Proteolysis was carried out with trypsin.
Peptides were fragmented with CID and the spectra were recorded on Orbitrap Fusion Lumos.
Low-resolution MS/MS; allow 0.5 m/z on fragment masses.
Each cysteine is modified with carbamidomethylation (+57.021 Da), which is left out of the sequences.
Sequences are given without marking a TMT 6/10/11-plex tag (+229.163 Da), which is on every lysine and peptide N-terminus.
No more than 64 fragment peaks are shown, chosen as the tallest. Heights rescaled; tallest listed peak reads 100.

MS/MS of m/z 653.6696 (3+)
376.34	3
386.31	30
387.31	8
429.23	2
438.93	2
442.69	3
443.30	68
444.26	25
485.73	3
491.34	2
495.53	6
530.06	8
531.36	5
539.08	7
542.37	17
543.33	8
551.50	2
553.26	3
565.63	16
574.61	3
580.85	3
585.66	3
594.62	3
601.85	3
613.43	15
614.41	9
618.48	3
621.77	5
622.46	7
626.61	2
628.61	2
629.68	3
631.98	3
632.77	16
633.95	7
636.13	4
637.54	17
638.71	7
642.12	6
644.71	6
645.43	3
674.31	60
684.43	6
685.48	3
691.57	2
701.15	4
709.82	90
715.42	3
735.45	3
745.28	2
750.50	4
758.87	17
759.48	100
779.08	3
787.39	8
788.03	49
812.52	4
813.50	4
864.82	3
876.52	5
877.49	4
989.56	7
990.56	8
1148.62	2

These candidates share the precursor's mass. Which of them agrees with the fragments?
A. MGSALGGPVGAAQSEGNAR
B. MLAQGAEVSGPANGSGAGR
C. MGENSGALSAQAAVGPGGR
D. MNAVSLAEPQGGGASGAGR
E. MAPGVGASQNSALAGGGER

Answer: C (MGENSGALSAQAAVGPGGR).

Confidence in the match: firm
What each peak is:
| m/z | ion |
|---|---|
| 386.31 | y4 |
| 443.30 | y5 +G |
| 542.37 | y6 +V |
| 613.43 | y7 +A |
| 684.43 | y8 +A |
| 812.52 | y9 +Q |
| 876.52 | b7 |
| 989.56 | b8 +L |
| 674.31 | b12 2+ |
| 709.82 | b13 2+ +A |
| 758.87 | b14 2+ +V |
| 530.06 | b9-H2O 2+ |
| 565.63 | b10-H2O 2+ |
| 787.39 | b6-H2O or b15 2+ |
| 387.31 | y4 M+1 |
| 444.26 | y5 M+1 |
| 543.33 | y6 M+1 |
| 685.48 | y8 M+1 |
| 877.49 | b7 M+1 |